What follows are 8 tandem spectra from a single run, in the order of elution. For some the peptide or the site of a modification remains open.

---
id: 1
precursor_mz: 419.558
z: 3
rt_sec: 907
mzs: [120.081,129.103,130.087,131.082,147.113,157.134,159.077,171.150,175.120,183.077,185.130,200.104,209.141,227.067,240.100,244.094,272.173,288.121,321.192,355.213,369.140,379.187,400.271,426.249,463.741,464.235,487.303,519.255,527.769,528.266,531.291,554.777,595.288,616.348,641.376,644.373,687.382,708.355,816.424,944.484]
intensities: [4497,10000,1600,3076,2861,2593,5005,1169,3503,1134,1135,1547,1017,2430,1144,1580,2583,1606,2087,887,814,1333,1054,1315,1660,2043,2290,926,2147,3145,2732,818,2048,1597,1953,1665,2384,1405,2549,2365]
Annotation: y1-H2O (129.103); F immonium (120.081); y1 (147.113); y1-NH3 (130.087)
Proposed peptide: KISEN(deam)GIFYGK 0.25 or something unlisted 0.75

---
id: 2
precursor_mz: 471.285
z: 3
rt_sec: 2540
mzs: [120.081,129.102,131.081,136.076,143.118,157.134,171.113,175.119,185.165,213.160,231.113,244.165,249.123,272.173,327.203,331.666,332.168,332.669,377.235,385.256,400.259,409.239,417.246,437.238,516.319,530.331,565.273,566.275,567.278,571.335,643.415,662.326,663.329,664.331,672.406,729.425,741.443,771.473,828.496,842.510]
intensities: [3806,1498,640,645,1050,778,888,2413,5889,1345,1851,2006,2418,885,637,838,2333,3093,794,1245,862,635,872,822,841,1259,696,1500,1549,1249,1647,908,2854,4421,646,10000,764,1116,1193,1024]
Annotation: F immonium (120.081); y2 (244.165); y1-H2O (129.102); b5 (571.335); y3 (400.259); b7 (741.443); y6-H2O++ (327.203)
Proposed peptide: FGRPLLGATVK(fo)PK 0.35 or something unlisted 0.65

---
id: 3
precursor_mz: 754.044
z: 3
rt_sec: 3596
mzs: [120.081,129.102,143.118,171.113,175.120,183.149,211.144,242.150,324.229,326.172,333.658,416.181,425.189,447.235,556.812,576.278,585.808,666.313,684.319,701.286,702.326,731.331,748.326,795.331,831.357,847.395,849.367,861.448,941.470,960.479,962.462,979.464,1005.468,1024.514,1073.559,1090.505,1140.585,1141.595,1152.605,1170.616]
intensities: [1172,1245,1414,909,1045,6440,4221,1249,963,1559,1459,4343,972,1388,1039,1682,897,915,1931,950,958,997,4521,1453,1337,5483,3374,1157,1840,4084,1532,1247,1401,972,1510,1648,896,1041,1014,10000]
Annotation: y10 (1170.616); a2 (183.149); y7 (847.395); y6 (748.326); b2 (211.144); y8 (960.479); b8 (849.367); b7-H2O (684.319); y4 (576.278); b10 (1090.505); b3 (326.172); y9 (1073.559); y3 (447.235); b8-H2O (831.357); internal-LQ (242.150); y1-H2O (129.102); y10-H2O (1152.605); internal-PLI (324.229); b7 (702.326); y10++ (585.808)
Proposed peptide: PLDSTSTM(ox)LQPLIVGDEHYK 0.99
Mods: oxidation on M8; Cleavages seen: 11 of 19

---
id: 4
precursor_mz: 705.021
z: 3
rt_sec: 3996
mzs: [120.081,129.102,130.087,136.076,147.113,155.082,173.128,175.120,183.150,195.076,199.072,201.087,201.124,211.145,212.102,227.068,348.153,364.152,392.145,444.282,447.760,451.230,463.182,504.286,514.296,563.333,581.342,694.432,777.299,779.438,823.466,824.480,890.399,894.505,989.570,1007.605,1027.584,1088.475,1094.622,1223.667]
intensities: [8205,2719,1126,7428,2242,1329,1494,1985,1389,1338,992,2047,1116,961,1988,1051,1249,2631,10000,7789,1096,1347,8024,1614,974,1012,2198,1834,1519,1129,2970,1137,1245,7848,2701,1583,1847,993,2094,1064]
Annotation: y8 (894.505); y4 (444.282); Y immonium (136.076); y7 (823.466); y1-H2O (129.102); y9-H2O (989.570); y1 (147.113); y5 (581.342); y10 (1094.622); internal-AE (201.087); b2 (212.102); y6 (694.432); y9 (1007.605); b7 (777.299); internal-SI-CO (173.128); internal-AEIH (451.230); b2-NH3 (195.076); b8 (890.399); y1-NH3 (130.087); internal-SI (201.124); y8++ (447.760); y11 (1223.667); y5-H2O (563.333)
Proposed peptide: NPT(fo)TYDGLESIAEIHPSIK 0.30 or NPTT(fo)YDGLESIAEIHPSIK 0.30 or (fo)-NPTTYDGLESIAEIHPSIK 0.25 or something unlisted 0.15

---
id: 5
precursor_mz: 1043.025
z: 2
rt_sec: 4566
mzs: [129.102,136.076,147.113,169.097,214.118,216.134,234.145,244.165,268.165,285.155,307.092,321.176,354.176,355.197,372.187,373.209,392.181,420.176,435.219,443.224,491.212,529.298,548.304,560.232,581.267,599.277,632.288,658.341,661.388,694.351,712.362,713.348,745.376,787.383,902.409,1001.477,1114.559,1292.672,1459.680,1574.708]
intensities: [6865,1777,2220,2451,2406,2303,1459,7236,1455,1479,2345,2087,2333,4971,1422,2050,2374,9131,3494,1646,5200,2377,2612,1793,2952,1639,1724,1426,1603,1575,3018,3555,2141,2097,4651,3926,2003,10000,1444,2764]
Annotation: y11 (1292.672); b3 (420.176); y1-H2O (129.102); b4 (491.212); internal-KPE (355.197); y4 (435.219); y5 (548.304); a3 (392.181); b2 (307.092); y2-H2O (216.134); y1 (147.113); internal-PEYLEI (745.376); y3 (321.176); b5-H2O (560.232); Y immonium (136.076); internal-PEYLE (632.288); y6 (661.388); y2 (234.145)
Proposed peptide: (fo)-DYLASSKPEYLEIINSSK 0.90
Mods: formylation on the N-terminus; Cleavages seen: 10 of 17

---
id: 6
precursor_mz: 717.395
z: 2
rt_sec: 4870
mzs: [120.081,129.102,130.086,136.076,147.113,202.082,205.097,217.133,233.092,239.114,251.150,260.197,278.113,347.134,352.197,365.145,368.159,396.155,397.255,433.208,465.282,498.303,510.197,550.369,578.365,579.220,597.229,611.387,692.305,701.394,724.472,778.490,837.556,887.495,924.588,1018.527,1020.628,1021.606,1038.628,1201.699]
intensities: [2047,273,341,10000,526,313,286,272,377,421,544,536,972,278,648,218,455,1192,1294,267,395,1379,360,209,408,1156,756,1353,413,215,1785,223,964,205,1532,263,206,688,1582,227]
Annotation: Y immonium (136.076); F immonium (120.081); y6 (724.472); y9 (1038.628); y8 (924.588); y4 (498.303); y5 (611.387); y3 (397.255); b3 (396.155); b5-H2O (579.220); internal-YN (278.113); y7 (837.556); b5 (597.229); y9-NH3 (1021.606); internal-LTH (352.197); internal-HL (251.150); y2 (260.197); y1 (147.113); a3 (368.159); internal-TH (239.114); b6-H2O (692.305); internal-LLTH (465.282); b2 (233.092); b4 (510.197); y1-NH3 (130.086); internal-NS (202.082); a2 (205.097); internal-YNS-H2O (347.134); y1-H2O (129.102); y10 (1201.699); internal-YNS (365.145); y9-H2O (1020.628)
Proposed peptide: (fo)-GFYNSLLLTHLK 0.90
Mods: formylation on the N-terminus; Cleavages seen: 10 of 11

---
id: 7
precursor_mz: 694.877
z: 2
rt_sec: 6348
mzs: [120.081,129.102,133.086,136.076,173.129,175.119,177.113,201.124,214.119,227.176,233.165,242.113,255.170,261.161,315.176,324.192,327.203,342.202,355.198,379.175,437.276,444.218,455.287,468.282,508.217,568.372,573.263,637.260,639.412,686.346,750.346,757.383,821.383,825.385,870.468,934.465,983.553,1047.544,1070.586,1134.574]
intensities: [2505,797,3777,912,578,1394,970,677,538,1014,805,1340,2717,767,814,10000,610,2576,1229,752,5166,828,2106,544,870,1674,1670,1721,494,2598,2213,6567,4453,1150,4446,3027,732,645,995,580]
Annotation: b3-H2O (324.192); y7-CH4SO (757.383); b4-H2O (437.276); y7 (821.383); y8-CH4SO (870.468); y8 (934.465); b2 (255.170); y6-CH4SO (686.346); b3 (342.202); y6 (750.346); b4 (455.287); y5 (637.260); b5 (568.372); y5-CH4SO (573.263); y1 (175.119); a2 (227.176); y10-CH4SO (1070.586); y4 (508.217); y4-CH4SO (444.218); y3-CH4SO (315.176); y3 (379.175); y9-CH4SO (983.553); internal-IS (201.124); y9 (1047.544); y10 (1134.574); internal-IS-CO (173.129); b6 (639.412)
Proposed peptide: (fo)-LISLIAIEEGM(ox)R 0.90
Mods: formylation on the N-terminus and oxidation on M11; Cleavages seen: 9 of 11

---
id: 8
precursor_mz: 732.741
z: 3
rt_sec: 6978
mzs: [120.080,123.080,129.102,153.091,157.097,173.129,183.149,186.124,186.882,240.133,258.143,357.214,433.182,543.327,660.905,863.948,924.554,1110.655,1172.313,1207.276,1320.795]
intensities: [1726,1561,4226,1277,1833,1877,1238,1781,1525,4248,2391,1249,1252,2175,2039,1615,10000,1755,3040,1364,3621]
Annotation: y9 (924.554); b3-H2O (240.133); a2 (129.102); y13 (1320.795); b3 (258.143); y5 (543.327); y13++ (660.905); b2 (157.097); internal-GK (186.124); y11 (1110.655); y17++ (863.948); b4 (357.214)
Proposed peptide: GVTVIDM(ox)GSPISVPVGKPTLGR 0.90
Mods: oxidation on M7; Cleavages seen: 8 of 21

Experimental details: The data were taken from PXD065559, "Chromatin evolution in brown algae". Sample conditions: organism: Undaria pinnatifida; medium: Provasoli enriched seawater; extract: acid-extracted histones, in-gel trypsin digest; method: Orbitrap Astral, data-dependent acquisition. Proteins were proteolysed with trypsin. Ions fragmented via HCD.